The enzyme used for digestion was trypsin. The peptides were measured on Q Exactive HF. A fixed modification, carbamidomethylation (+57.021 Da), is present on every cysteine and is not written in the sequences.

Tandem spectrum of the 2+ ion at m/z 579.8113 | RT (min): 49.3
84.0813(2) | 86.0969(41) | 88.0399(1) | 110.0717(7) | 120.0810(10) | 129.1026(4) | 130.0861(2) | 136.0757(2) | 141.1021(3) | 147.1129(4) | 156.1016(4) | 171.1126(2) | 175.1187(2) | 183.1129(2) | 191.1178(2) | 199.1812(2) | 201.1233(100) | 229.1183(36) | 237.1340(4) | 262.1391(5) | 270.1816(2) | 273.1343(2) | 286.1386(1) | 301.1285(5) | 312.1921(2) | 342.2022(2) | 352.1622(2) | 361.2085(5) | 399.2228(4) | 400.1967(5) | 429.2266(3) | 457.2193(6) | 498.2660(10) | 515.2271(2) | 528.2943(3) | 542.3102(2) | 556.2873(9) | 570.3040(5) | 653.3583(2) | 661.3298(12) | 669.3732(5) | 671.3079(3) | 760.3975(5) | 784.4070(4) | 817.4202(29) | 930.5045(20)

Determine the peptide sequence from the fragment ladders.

The uncharged mass of the precursor at m/z 579.8113 (2+) is 1157.608 Da.

y ladder, starting at 19.018 for water plus a proton, read from the C-terminus:
y1 147.1129: +128.0951 = K
y2 262.1391: +115.0262 = D
y3 361.2085: +99.0694 = V
y4 498.2660: +137.0575 = H
y5 661.3298: +163.0638 = Y
y6 760.3975: +99.0677 = V
y7 817.4202: +57.0227 = G
y8 930.5045: +113.0843 = L/I
MH+ exceeds the last y ion by 228.11, corresponding to perhaps D + L/I, or E + V, or M + P (order unknown)

b series (read from the N-terminus; start 1.007, a proton):
b2 229.1183: +228.1110 = perhaps D + L/I, or E + V, or M + P (order unknown)
b3 342.2022: +113.0839 = L/I
b4 399.2228: +57.0206 = G

Together the steps give [228.1110 Da]LGVYHVDK, with each open stretch written as its mass. Each L may be isoleucine.

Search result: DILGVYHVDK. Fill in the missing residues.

The gap of 228.1110 is DI, calculated 228.111.
Calculated mass 1157.608 Da; observed 1157.608 Da.

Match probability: 99%
What each peak is: imm. K-NH3 (84.08); imm. L/I (86.10); a1 (88.04); imm. H (110.07); y1-H2O (129.10); y1-NH3 (130.09); imm. Y (136.08); y1 (147.11); int LG (171.11); a2 (201.12); b2 (229.12); int HV (237.13); y2 (262.14); int LGV (270.18); int YH-CO (273.13); int YH (301.13); b3 (342.20); int HVD (352.16); y3 (361.21); b4 (399.22); int VYH (400.20); int GVYH (457.22); y4 (498.27); int YHVD (515.23); y5 (661.33); y6 (760.40); y7 (817.42); y8 (930.50)